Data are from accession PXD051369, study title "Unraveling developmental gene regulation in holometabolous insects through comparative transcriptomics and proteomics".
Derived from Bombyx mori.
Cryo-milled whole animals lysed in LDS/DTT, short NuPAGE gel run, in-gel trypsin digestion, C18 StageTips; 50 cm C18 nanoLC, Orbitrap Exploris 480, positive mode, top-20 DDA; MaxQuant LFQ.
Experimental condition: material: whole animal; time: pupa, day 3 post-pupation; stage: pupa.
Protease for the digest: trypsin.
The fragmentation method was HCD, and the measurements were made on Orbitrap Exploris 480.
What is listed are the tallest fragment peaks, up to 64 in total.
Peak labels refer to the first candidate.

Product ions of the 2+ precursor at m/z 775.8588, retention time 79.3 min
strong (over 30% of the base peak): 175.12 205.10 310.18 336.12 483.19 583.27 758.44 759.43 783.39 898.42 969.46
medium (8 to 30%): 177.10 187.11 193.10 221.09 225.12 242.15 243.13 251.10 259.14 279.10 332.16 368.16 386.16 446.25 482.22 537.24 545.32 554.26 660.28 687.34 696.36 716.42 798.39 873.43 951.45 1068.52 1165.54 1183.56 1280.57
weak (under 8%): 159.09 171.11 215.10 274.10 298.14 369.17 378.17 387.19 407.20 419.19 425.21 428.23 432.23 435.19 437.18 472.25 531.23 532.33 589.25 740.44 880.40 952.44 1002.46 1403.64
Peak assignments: 310.18 (y2); 425.21 (y3); 482.22 (y4); 583.27 (y5); 696.36 (y6); 783.39 (y7); 898.42 (y8); 969.46 (y9); 1068.52 (y10); 1183.56 (y11); 1403.64 (y13); 205.10 (b2); 368.16 (b3); 483.19 (b4); 407.20 (y3-18); 880.40 (y8-18); 951.45 (y9-18); 1165.54 (y11-18); 177.10 (a2); 171.11 (int VA); 187.11 (int DV-28); 193.10 (int GY-28); 215.10 (int DV); 221.09 (int GY); 251.10 (int YD-28); 274.10 (int ADS); 279.10 (int YD); 336.12 (int GYD); 378.17 (int YDV); 387.19 (int ADSL); 435.19 (int GYDV)
Sequence: FGYDVADSLTGDYK (confidence 0.99)
Molecular formula: C70H99N15O25
Error: +6.1 ppm
Explained intensity: 62%
Cleavages seen: 12 of 13
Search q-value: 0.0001
Neutral mass: 1549.703 Da